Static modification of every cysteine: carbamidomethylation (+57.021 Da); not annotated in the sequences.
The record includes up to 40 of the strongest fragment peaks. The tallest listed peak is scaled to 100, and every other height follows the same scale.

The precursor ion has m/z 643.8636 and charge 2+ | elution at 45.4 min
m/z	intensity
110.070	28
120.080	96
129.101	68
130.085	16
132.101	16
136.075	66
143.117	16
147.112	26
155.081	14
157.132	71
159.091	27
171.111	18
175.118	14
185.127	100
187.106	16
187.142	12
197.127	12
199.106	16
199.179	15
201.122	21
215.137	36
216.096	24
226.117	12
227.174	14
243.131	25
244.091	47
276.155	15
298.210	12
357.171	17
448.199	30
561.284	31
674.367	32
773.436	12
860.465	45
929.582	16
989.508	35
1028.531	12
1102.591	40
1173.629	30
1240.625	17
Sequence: IALESVLLGDKE
Probability correct: 0.99
Mods: none; Chemical formula: C57H99N13O20; Matched intensity: 39%; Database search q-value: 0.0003; Measured neutral mass: 1285.713 Da; Residues whose order the peaks leave open: G9-D10, K11-E12
Identified fragments:
110.070	28	?
120.080	96	?
129.101	68	?
130.085	16	?
132.101	16	?
136.075	66	?
143.117	16	?
147.112	26	?
155.081	14	?
157.132	71	a2
159.091	27	?
171.111	18	?
175.118	14	?
185.127	100	b2
187.106	16	?
187.142	12	?
197.127	12	?
199.106	16	?
199.179	15	?
201.122	21	?
215.137	36	?
216.096	24	?
226.117	12	?
227.174	14	?
243.131	25	?
244.091	47	?
276.155	15	y2
298.210	12	b3
357.171	17	?
448.199	30	y4
561.284	31	y5
674.367	32	y6
773.436	12	y7
860.465	45	y8
929.582	16	?
989.508	35	y9
1028.531	12	?
1102.591	40	y10
1173.629	30	y11
1240.625	17	?

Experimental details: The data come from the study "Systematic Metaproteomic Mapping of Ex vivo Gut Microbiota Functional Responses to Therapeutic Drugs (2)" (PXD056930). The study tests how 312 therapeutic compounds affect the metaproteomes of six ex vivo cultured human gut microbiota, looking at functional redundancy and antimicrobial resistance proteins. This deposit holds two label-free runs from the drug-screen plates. Sample details: organism: human gut metagenome; material: feces (ex vivo cultured gut microbiota). Digestion enzyme: trypsin. Data were collected with HCD fragmentation on Orbitrap Exploris 480.